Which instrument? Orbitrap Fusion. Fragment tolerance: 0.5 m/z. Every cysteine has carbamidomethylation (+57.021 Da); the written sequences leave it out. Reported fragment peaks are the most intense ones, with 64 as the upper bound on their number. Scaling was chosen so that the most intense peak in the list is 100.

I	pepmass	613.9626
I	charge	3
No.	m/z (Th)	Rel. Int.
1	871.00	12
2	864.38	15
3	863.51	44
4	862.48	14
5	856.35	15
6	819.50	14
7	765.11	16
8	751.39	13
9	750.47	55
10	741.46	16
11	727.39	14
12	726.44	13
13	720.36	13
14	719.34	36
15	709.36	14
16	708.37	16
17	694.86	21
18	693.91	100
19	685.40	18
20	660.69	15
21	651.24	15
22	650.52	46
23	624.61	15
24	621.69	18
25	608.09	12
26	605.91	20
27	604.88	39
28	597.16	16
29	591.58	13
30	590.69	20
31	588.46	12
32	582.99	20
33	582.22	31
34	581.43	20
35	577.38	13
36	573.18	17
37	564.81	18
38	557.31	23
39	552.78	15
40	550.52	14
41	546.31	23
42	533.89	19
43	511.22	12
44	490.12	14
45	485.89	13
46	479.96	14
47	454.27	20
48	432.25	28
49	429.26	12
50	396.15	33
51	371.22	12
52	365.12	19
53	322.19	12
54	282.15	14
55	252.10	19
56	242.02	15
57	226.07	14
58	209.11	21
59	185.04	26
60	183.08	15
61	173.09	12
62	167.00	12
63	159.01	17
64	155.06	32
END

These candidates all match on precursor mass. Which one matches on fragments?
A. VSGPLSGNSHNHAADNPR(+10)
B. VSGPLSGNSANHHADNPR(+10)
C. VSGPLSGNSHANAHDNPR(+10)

VSGPLSGNSANHHADNPR(+10), candidate B.

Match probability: 99%
Explained peaks: a(2) (159.01), y(1) (185.04), b(3)-H2O (226.07), y(2) (282.15), y(3) (396.15), b(5) (454.27), y(4) (511.22), y(10)^2 (564.81), y(5) (582.22), parent-H2O^3 (608.09), y(11)^2 (621.69), y(12)^2 (650.52), y(13)^2 (693.91), y(6) (719.34), y(6) 13C (720.36), y(14)^2 (750.47), y(7) (856.35), y(17)^2 (871.00)